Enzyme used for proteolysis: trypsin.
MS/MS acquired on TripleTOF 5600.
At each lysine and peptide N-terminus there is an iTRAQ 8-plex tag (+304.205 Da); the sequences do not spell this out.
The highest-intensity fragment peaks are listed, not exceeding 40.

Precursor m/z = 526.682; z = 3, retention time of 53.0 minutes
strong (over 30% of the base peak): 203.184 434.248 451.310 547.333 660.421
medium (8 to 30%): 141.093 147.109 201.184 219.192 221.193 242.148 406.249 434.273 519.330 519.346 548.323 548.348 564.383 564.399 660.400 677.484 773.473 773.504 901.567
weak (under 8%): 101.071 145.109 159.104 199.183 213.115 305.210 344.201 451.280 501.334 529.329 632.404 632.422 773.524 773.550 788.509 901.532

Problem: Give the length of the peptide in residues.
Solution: 8 residues in total.

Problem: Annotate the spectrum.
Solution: [(451.310, "y1 +K"), (564.399, "y2 +L"), (677.484, "y3 +L"), (434.248, "b1 +E"), (547.333, "b2 +I"), (660.421, "b3 +L"), (773.504, "b4 +L"), (901.567, "b5 +Q"), (788.509, "y4-NH3"), (564.383, "y7-NH3 2+"), (529.329, "b2-H2O"), (406.249, "a1"), (519.346, "a2"), (632.422, "a3"), (242.148, "LQ internal"), (101.071, "immonium Q"), (305.210, "cleaved tag")]

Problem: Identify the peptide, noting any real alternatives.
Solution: EILLQLLK 0.99

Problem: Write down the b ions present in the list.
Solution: b1, b2, b3, b4 and b5.

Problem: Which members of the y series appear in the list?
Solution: y1, y2 and y3.